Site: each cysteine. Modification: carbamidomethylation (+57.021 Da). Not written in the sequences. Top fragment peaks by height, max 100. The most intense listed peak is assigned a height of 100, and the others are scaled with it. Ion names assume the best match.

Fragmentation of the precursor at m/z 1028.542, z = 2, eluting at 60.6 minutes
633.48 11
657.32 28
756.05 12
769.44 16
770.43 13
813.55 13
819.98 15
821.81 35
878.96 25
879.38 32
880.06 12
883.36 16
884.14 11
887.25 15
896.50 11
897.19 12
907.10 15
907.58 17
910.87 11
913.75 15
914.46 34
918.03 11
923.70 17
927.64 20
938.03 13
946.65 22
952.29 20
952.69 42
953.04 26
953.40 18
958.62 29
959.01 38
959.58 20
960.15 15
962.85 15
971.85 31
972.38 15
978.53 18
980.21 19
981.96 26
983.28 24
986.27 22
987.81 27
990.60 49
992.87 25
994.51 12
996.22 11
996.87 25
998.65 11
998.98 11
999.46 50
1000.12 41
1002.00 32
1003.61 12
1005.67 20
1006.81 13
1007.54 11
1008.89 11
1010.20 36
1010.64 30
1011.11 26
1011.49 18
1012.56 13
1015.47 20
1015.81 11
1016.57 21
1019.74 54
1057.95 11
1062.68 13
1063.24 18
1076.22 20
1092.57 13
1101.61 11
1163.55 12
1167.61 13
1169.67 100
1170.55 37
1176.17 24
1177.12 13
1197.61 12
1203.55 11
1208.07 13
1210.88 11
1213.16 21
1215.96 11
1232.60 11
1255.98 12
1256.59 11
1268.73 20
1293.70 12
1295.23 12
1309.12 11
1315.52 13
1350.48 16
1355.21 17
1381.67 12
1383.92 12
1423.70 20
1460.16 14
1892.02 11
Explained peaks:
m/z 633.48: y6
m/z 999.46: y9 +HND
m/z 1169.67: y11 +GI
m/z 1268.73: y12 +V
m/z 1381.67: y13 +L
m/z 821.81: y15^2 +FL
m/z 879.38: y16^2 +D
m/z 907.58: y17^2 +G
m/z 1423.70: b13
m/z 657.32: b6-H2O
m/z 1892.02: b18-H2O
m/z 1019.74: precursor-H2O^2
m/z 1170.55: y11 M+1
Peptide call: ELGDFLLVGIHNDQTVSAK - almost certain, 99%
Mods: none
Bond coverage: 8 of 18
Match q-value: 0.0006
From protein: Ethanolamine-phosphate cytidylyltransferase (PECT1, Q9ZVI9)
Position in protein: 279-297
Species: Arabidopsis thaliana
Order not fixed by the main ion series: E1-L2, F5-L6, G9-I10, H11-D13, Q14-K19

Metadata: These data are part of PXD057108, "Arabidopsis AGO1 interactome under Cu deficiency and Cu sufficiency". The biological source of the sample is Arabidopsis thaliana. Conditions of this sample: strain: Col-0; material: seedlings; time: 12 days growth; extract: Strep-Tactin affinity purification of TST-AGO1 complexes. Proteins were cut into peptides with trypsin. Fragmentation by CID; spectra measured on Orbitrap Fusion. Low-resolution MS/MS; allow 0.5 m/z on fragment masses.